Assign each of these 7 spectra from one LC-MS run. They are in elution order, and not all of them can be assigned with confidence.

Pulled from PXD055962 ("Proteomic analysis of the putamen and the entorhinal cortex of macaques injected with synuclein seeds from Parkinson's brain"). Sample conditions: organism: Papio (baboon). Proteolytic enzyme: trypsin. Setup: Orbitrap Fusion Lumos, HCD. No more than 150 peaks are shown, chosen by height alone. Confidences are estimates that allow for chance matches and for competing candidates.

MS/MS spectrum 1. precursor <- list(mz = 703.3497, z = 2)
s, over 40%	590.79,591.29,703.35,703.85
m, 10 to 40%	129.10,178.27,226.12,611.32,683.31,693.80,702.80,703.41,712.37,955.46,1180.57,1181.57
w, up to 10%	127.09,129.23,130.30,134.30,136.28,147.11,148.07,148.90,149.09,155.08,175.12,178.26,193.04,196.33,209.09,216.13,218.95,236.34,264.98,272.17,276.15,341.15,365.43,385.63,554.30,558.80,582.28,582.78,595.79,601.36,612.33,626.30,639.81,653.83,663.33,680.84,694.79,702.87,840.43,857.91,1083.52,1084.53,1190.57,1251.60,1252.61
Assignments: a2 = 127.09, b2 = 155.08, y1 = 175.12, b3 = 226.12, y2 = 272.17, internal PQD = 341.15, y6 = 554.30, y12²⁺ = 590.79, y12²⁺ 13C = 591.29, y7 = 611.32, y7 13C = 612.33, y13²⁺ = 626.30, precursor²⁺ = 703.35, precursor²⁺ 13C = 703.85, y8 = 712.37, y9 = 840.43, y10 = 955.46, y11 = 1083.52, y11 13C = 1084.53, y12 = 1180.57, y12 13C = 1181.57, y13 = 1251.60, y13 13C = 1252.61
Shortlist:
  GPAPQDQTGPGGAPR, 90%
Modifications: none; Calculated mass: 1404.6746 Da; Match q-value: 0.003; Protein match: CLPTM1 regulator of GABA type A receptor forward trafficking (CLPTM1, A0A2I3N0V0); Residues the ladder does not order: G1-P2, P10-A13

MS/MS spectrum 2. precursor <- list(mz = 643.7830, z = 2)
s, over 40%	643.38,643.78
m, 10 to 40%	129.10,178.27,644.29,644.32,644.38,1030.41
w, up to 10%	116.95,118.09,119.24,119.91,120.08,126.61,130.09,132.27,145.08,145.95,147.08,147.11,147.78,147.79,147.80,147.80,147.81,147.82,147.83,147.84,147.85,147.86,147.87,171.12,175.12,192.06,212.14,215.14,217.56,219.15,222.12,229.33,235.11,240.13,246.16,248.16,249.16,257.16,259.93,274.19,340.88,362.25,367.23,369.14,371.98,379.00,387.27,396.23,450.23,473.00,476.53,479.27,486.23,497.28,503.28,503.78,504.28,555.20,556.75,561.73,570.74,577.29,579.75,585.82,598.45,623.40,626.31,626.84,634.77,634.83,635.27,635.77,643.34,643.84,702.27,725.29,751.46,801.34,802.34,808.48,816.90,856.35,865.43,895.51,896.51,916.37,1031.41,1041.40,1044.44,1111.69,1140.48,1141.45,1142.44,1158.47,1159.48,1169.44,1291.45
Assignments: imm F = 120.08, y1 = 147.08, b2-NH3 = 240.13, b2 = 257.16, y3 = 369.14, b4 = 486.23, y5 = 555.20, precursor-H2O²⁺ = 634.77, precursor-NH3²⁺ = 635.27, precursor-NH3²⁺ 13C = 635.77, precursor²⁺ = 643.78, precursor²⁺ 13C = 644.29, y6 = 702.27, y7 = 801.34, y7 13C = 802.34, y8 = 916.37, y9 = 1030.41, y9 13C = 1031.41, b10 = 1140.48, y10 = 1158.47, y10 13C = 1159.48
Shortlist:
  KQNDVFGEAEQ and a sodium ion in place of a proton (+21.982 Da), position not fixed by the fragments, 90%
Protein match: Rab GDP dissociation inhibitor (GDI1, A0A2I3NBC2)

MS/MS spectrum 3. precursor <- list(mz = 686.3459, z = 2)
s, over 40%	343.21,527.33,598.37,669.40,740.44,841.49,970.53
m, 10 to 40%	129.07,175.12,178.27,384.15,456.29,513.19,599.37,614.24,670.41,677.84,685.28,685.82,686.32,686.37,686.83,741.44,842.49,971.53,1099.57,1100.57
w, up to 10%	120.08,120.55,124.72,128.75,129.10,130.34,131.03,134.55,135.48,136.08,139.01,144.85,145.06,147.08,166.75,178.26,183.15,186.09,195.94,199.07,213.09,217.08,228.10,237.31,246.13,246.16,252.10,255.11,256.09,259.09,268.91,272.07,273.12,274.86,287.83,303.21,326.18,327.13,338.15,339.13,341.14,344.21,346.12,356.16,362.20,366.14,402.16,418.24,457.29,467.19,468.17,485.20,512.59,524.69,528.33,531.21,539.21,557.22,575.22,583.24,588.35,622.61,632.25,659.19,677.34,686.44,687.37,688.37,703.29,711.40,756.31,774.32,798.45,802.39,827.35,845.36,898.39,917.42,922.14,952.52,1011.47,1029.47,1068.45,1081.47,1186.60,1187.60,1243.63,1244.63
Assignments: y1 = 175.12, b2 = 186.09, b3-H2O = 255.11, b3-NH3 = 256.09, b3 = 273.12, internal SEE = 346.12, b4-H2O = 384.15, b4 = 402.16, b5-H2O = 513.19, b5 = 531.21, precursor-H2O²⁺ = 677.34, precursor-H2O²⁺ 13C = 677.84, y7 = 841.49, y7 13C = 842.49, y8-H2O = 952.52, y8 = 970.53, y8 13C = 971.53, y9 = 1099.57, y9 13C = 1100.57, y10 = 1186.60, y10 13C = 1187.60
Shortlist:
  GQSEELQPLSQR, 70%

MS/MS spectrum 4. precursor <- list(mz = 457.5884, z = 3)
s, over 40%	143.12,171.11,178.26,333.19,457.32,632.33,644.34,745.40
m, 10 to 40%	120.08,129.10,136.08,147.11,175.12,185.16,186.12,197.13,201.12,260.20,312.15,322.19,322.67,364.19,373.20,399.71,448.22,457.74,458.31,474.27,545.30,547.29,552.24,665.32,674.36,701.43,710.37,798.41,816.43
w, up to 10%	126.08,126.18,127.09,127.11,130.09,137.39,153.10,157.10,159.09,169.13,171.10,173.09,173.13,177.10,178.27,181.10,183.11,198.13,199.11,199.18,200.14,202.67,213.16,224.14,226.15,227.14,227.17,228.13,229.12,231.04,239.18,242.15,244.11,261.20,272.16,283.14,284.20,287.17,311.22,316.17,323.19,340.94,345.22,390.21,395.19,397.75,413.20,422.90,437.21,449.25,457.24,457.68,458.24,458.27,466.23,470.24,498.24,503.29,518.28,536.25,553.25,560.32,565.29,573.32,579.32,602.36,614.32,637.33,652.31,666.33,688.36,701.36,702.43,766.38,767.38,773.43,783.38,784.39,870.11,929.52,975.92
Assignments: a2 = 143.12, b2-H2O = 153.10, b2 = 171.11, y1 = 175.12, y3²⁺ = 181.10, b3-H2O = 224.14, b3 = 242.15, internal LAV = 284.20, y6-H2O²⁺ = 364.19, y6²⁺ = 373.20, y7-H2O²⁺ = 399.71, y6 = 745.40, y7-H2O = 798.41, y7 = 816.43, y8 = 929.52
Shortlist:
  VAAAAGLAVEREGR via the M+1 peak, 55%

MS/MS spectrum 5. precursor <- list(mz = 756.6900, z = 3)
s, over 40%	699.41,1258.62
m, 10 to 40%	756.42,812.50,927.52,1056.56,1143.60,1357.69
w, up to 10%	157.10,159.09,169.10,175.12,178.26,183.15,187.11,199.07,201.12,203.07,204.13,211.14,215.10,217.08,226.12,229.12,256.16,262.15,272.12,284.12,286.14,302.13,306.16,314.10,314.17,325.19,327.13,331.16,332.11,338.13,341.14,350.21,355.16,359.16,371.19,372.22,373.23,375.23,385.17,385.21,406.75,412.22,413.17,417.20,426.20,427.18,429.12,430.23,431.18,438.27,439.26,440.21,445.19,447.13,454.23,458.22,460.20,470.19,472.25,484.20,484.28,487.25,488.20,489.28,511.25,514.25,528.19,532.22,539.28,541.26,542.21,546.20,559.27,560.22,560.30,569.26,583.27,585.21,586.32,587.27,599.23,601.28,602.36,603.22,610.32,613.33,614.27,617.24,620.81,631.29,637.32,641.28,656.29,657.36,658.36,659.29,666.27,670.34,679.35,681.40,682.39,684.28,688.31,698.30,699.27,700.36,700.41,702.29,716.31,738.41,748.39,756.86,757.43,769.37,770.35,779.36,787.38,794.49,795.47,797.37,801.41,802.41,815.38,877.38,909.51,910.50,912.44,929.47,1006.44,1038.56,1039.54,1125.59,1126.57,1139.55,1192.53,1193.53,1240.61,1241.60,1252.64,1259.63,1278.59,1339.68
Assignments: imm W = 159.09, y2-NH3 = 187.11, y2 = 204.13, a2 = 306.16, y4 = 372.22, y4 13C = 373.23, y5 = 487.25, b4-H2O = 559.27, y6 = 586.32, y12-NH3²⁺ = 631.29, y7 = 700.36, y8 = 801.41, y8 13C = 802.41, b7 = 877.38, y9-NH3 = 912.44, y9 = 929.47, b10 = 1192.53, b10 13C = 1193.53, y12 = 1278.59
Shortlist:
  WFKN[Deamidated]GNELSDFQTNVDPAGK, 45%
  WFKNGN[Deamidated]ELSDFQTNVDPAGK, 10%

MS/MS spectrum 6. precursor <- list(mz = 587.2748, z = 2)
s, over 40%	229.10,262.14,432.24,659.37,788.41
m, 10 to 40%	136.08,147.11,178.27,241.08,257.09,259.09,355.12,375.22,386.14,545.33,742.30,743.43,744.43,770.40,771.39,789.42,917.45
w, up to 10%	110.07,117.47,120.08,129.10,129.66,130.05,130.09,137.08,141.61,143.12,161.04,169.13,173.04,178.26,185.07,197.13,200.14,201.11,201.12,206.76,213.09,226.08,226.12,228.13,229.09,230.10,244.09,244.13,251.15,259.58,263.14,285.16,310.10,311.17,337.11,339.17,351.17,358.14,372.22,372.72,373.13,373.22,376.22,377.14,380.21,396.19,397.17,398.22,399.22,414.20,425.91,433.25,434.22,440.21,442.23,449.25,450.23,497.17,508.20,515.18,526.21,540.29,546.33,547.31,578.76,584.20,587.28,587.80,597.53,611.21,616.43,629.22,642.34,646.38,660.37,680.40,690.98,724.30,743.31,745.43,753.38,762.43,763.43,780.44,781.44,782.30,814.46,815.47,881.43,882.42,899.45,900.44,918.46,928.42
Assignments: y1-H2O = 129.10, y1-NH3 = 130.09, y1 = 147.11, internal NL-CO = 200.14, internal EN-H2O = 226.08, internal NL = 228.13, a2 = 229.10, a2 13C = 230.10, internal EE-H2O = 241.08, internal EN = 244.09, y2-H2O = 244.13, b2 = 257.09, internal EE = 259.09, y2 = 262.14, y2 13C = 263.14, internal NLG = 285.16, internal EEN-H2O = 355.12, a3 = 358.14, internal EEN = 373.13, y3 = 375.22, y3 13C = 376.22, b3 = 386.14, internal LGID = 399.22, internal ENLG = 414.20, y4 = 432.24, y4 13C = 433.25, y8-H2O²⁺ = 450.23, b4-H2O = 497.17, b4 = 515.18, y5 = 545.33, y5 13C = 546.33, precursor-NH3²⁺ = 578.76, precursor²⁺ = 587.28, b5-H2O = 611.21, b5 = 629.22, y6-NH3 = 642.34, y6 = 659.37, y6 13C = 660.37, b6-H2O = 724.30, b6 = 742.30, b6 13C = 743.31, y7-H2O = 770.40, y7-NH3 = 771.39, b7-NH3 = 782.30, y7 = 788.41, y7 13C = 789.42, y8-H2O = 899.45, y8-NH3 = 900.44, y8 = 917.45, y8 13C = 918.46
Shortlist:
  C[Pyro-carbamidomethyl]LEENLGIDK, 75%

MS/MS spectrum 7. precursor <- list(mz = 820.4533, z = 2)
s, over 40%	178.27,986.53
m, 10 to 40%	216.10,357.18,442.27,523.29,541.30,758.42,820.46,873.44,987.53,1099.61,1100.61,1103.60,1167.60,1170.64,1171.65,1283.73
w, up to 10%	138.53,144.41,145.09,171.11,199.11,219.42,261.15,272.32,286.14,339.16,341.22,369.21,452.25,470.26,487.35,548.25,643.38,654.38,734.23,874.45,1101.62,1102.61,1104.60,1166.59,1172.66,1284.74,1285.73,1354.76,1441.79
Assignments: a2 = 171.11, b2 = 199.11, b3 = 286.14, b4-H2O = 339.16, b4 = 357.18, internal PSAL = 369.21, a5 = 442.27, b5-H2O = 452.25, b5 = 470.26, b6-H2O = 523.29, b6 = 541.30, y6 = 643.38, b7 = 654.38, y7 = 758.42, precursor²⁺ = 820.46, y8 = 873.44, y8 13C = 874.45, y9 = 986.53, y9 13C = 987.53, y10 = 1099.61, y10 13C = 1100.61, y10 13C2 = 1101.62, y11 = 1170.64, y11 13C = 1171.65, y11 13C2 = 1172.66, y12 = 1283.73, y12 13C = 1284.74, y13 = 1354.76, y14 = 1441.79
Shortlist:
  TPSALAILDN[Deamidated]ANVLAR, 90%
  TPSALAILDNAN[Deamidated]VLAR, 10%
The fragments leave the site open.
Modifications: deamidation on N10; Calculated mass: 1638.8941 Da; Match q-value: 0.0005; Protein match: Fructose-bisphosphate aldolase (ALDOC, A0A096P398); Residues the ladder does not order: T1-P2, A11-R16